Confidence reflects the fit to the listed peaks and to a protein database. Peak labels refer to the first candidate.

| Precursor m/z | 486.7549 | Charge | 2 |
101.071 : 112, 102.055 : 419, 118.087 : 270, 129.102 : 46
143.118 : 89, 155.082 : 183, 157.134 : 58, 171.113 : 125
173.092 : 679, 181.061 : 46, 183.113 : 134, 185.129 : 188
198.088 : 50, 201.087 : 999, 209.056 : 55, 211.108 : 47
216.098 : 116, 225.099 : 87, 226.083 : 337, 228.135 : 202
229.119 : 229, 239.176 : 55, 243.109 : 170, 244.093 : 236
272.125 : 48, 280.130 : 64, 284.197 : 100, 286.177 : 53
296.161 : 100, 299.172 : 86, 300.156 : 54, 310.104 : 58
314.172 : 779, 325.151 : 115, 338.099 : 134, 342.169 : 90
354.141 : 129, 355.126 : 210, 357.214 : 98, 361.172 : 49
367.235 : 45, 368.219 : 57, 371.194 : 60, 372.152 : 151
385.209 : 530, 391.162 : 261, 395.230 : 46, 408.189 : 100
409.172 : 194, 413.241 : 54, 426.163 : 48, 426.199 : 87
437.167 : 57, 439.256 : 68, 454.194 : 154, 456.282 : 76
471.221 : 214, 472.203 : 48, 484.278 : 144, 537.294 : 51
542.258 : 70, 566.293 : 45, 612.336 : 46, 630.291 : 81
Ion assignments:
- 101.07: immonium Q
- 102.06: immonium E
- 118.09: y1
- 143.12: int AV-CO
- 157.13: int LA-CO
- 171.11: int AV
- 173.09: a2
- 185.13: int LA
- 201.09: b2
- 216.10: int NE-CO
- 226.08: int NE-H2O
- 228.14: int VQ
- 229.12: y2-H2O
- 243.11: int QN
- 244.09: int NE
- 284.20: int LAV
- 286.18: a3
- 296.16: b3-H2O
- 299.17: int AVQ
- 314.17: b3
- 354.14: int QNE-H2O
- 357.21: a4
- 361.17: y3
- 372.15: int QNE
- 385.21: b4
- 413.24: int ELAV
- 456.28: a5
- 471.22: y4-H2O
- 472.20: y4-NH3
- 484.28: b5
- 612.34: b6
Likeliest peptide: AELAVQNEV 99%
Formula: C41H69N11O16; Calculated mass: 971.4924 Da; Precursor error: +3.0 ppm; Cleavages seen: 6 of 8; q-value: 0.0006; Source protein: DnaJ homolog subfamily C member 17 (DNAJC17, Q9NVM6); Protein positions: 227-235; Taxon: Homo sapiens; Neutral mass: 971.495 Da

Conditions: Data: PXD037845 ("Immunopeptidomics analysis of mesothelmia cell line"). Sample origin: Homo sapiens. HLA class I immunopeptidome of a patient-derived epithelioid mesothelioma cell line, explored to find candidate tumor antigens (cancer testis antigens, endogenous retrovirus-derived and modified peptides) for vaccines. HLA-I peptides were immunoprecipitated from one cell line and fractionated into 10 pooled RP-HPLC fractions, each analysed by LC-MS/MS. No protease digestion was performed before the peptides were measured. Spectra were acquired on Orbitrap Fusion.